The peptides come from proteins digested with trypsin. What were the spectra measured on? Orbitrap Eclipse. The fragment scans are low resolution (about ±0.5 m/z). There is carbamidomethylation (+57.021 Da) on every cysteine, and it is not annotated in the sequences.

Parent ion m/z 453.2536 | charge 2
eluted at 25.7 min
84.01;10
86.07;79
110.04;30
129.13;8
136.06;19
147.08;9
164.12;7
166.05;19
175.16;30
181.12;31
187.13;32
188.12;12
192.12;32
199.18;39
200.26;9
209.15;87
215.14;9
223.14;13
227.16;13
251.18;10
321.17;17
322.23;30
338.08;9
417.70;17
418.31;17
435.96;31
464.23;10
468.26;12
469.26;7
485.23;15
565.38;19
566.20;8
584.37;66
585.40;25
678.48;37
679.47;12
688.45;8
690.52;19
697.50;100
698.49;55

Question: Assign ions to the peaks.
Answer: [(175.16, "y1"), (338.08, "y2"), (485.23, "y3"), (584.37, "y4"), (697.50, "y5"), (417.70, "y6 2+"), (209.15, "b2"), (322.23, "b3"), (321.17, "y2-NH3"), (468.26, "y3-NH3"), (181.12, "a2"), (86.07, "L/I immonium"), (110.04, "H immonium"), (136.06, "Y immonium"), (585.40, "y4 isotope"), (698.49, "y5 isotope")]

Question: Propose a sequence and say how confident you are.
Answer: AHLVFYR
Confidence in the match: 99%

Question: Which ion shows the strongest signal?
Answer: Peak at m/z 697.50, assigned y5: the last 5 residues (LVFYR), charge 1+.

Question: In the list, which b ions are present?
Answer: b2 and b3.